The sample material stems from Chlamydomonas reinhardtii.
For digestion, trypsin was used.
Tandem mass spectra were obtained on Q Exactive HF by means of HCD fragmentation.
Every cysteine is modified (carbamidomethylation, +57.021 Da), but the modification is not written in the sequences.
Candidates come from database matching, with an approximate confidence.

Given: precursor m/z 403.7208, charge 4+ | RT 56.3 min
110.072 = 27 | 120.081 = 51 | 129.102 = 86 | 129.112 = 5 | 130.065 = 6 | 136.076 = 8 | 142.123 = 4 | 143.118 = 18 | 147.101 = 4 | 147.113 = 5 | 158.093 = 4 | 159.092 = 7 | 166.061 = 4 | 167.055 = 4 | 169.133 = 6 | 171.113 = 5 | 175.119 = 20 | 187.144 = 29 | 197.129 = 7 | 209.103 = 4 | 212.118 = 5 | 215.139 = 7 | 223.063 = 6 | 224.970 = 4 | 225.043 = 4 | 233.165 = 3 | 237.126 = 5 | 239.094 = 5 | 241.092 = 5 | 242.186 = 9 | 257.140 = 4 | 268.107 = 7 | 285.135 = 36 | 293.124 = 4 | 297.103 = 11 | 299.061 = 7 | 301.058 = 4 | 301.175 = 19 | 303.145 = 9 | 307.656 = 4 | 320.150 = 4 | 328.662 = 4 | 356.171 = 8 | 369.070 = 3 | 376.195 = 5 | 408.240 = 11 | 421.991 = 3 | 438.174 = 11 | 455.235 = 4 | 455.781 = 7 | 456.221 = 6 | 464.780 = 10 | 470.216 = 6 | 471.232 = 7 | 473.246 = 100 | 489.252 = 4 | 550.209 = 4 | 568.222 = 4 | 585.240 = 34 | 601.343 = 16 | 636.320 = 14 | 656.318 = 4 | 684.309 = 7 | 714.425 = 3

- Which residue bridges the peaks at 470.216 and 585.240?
  The residue mass of aspartate (D) is 115.027, which matches the gap of 115.024.

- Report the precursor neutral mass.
  Evaluating 4 × (m/z − 1.00728) gives 1610.854 Da.

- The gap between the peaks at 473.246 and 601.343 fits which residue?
  The gap is 128.097, which matches lysine (K), residue mass 128.095.

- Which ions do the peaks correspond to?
  175.119 (y1), 376.195 (y4), 473.246 (y5), 237.126 (y5^2), 601.343 (y6), 301.175 (y6^2), 714.425 (y7), 408.240 (y8^2), 464.780 (y9^2), 285.135 (b2), 356.171 (b3), 470.216 (b4), 585.240 (b5), 293.124 (b5^2), 684.309 (b6), 158.093 (y1-NH3), 455.235 (y5-H2O), 456.221 (y5-NH3), 455.781 (y9-H2O^2), 257.140 (a2), 656.318 (a6), 187.144 (int. LT-CO), 197.129 (int. LT-H2O), 209.103 (int. HA), 215.139 (int. LT), 242.186 (int. IK), 438.174 (int. HAND), 110.072 (Imm-H), 120.081 (Imm-F), 129.112 (Imm-R)

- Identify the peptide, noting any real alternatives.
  {"FHANDVLTIKPSGGR": "secure, 99%"}

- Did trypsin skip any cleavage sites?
  No missed sites.

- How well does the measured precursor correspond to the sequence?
  The calculated m/z is 403.7205, so the error is +0.7 ppm.

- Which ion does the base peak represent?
  Peak m/z 473.246 -> y5: the last 5 residues (PSGGR), charge 1+.